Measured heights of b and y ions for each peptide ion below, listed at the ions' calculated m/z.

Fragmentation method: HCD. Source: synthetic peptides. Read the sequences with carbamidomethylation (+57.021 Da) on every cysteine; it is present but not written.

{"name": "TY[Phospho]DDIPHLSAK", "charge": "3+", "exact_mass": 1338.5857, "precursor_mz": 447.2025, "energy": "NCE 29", "moz": [147.113, 218.150, 278.166, 305.182, 326.692, 345.085, 383.235, 418.266, 440.748, 460.112, 461.671, 498.261, 518.213, 555.325, 561.729, 575.138, 597.247, 619.776, 652.378, 688.223, 765.462, 785.275, 880.489, 922.334, 995.516], "relInt": [18.0, 10.0, 8.0, 20.0, 50.0, 30.0, 10.0, 31.0, 2.0, 15.0, 21.0, 11.0, 6.0, 30.0, 10.0, 55.0, 2.0, 8.0, 100.0, 13.0, 5.0, 3.0, 3.0, 1.0, 1.0], "assignment": ["y1", "y2", "y5++", "y3", "y6++", "b2", "y7++", "y4", "y8++", "b3", "b7++", "y9++", "b8++", "y5", "b9++", "b4", "b10++", "y10++", "y6", "b5", "y7", "b6", "y8", "b7", "y9"]}

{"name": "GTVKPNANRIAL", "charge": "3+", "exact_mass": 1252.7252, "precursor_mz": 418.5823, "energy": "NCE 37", "moz": [132.102, 159.076, 203.139, 258.145, 434.754, 469.762, 472.324, 483.293, 498.801, 526.304, 586.367, 597.336, 657.404, 668.373, 771.447, 782.416, 868.500], "relInt": [19.0, 15.0, 8.0, 1.0, 13.0, 3.0, 6.0, 2.0, 8.0, 4.0, 19.0, 5.0, 24.0, 1.0, 30.0, 6.0, 100.0], "assignment": ["y1", "b2", "y2", "b3", "y8++", "b9++", "y4", "b5", "y9++", "b10++", "y5", "b6", "y6", "b7", "y7", "b8", "y8"]}

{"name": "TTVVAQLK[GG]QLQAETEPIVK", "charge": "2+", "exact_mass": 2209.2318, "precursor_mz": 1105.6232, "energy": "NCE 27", "moz": [147.113, 246.181, 302.171, 401.239, 456.318, 472.277, 585.361, 600.335, 686.408, 713.419, 815.451, 869.989, 886.488, 905.507, 955.041, 955.557, 1004.576, 1014.547, 1083.616, 1127.631, 1196.700, 1255.689, 1324.758, 1395.795, 1497.827, 1524.838, 1610.911, 1738.970, 1754.928], "relInt": [5.0, 16.0, 24.0, 24.0, 100.0, 20.0, 13.0, 22.0, 31.0, 26.0, 29.0, 23.0, 55.0, 45.0, 35.0, 44.0, 24.0, 57.0, 23.0, 70.0, 28.0, 81.0, 18.0, 9.0, 77.0, 12.0, 40.0, 19.0, 16.0], "assignment": ["y1", "y2", "b3", "b4", "y4", "b5", "y5", "b6", "y6", "b7", "y7", "y14++", "y8", "y15++", "y16++", "b8", "y17++", "y9", "b9", "y10", "b10", "y11", "b11", "b12", "y12", "b13", "y13", "y14", "b15"]}

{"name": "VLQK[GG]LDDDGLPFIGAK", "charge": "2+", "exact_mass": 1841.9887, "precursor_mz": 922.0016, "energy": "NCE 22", "moz": [147.113, 213.160, 218.150, 275.171, 341.218, 388.255, 535.324, 583.356, 632.377, 696.440, 745.461, 751.896, 802.482, 811.467, 815.925, 848.949, 872.467, 917.509, 926.494, 1032.536, 1041.521, 1098.543, 1147.563, 1211.627, 1260.647, 1455.748, 1502.785, 1568.832, 1696.891], "relInt": [5.0, 5.0, 3.0, 48.0, 15.0, 14.0, 5.0, 28.0, 100.0, 39.0, 5.0, 31.0, 20.0, 16.0, 69.0, 3.0, 14.0, 19.0, 15.0, 23.0, 16.0, 3.0, 63.0, 69.0, 43.0, 9.0, 19.0, 21.0, 4.0], "assignment": ["y1", "b2", "y2", "y3", "b3", "y4", "y5", "b4", "y6", "b5", "y7", "y13++", "y8", "b6", "y14++", "b15++", "y15++", "y9", "b7", "y10", "b8", "b9", "y11", "b10", "y12", "b12", "y13", "b13", "b15"]}

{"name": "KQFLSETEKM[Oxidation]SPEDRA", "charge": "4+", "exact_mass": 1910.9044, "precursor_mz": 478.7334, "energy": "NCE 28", "moz": [246.156, 257.161, 294.143, 302.676, 337.659, 361.183, 393.849, 404.229, 475.224, 490.226, 517.313, 539.745, 587.278, 590.269, 604.345, 619.808, 654.790, 663.324, 674.310, 698.306, 733.388, 821.346, 949.441, 963.478, 1091.573], "relInt": [11.0, 6.0, 38.0, 11.0, 4.0, 34.0, 12.0, 55.0, 20.0, 31.0, 49.0, 22.0, 47.0, 100.0, 21.0, 5.0, 32.0, 24.0, 13.0, 34.0, 16.0, 9.0, 2.0, 2.0, 5.0], "assignment": ["y2", "b2", "y5++", "b5++", "y6++", "y3", "y10+++", "b3", "y8++", "y4", "b4", "y9++", "y5", "y10++", "b5", "b10++", "y11++", "b11++", "y6", "y12++", "b6", "y7", "y8", "b8", "b9"]}

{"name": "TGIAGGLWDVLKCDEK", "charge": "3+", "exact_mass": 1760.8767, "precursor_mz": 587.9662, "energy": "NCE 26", "moz": [147.113, 159.076, 272.160, 276.155, 343.198, 551.213, 596.787, 653.329, 679.308, 681.840, 710.350, 745.869, 792.392, 802.411, 830.922, 891.460, 1006.487, 1192.567], "relInt": [2.0, 6.0, 14.0, 7.0, 4.0, 2.0, 4.0, 1.0, 2.0, 8.0, 52.0, 100.0, 3.0, 16.0, 13.0, 2.0, 4.0, 2.0], "assignment": ["y1", "b2", "b3", "y2", "b4", "y4", "y9++", "y10++", "y5", "y11++", "y12++", "y13++", "y6", "y14++", "y15++", "y7", "y8", "y9"]}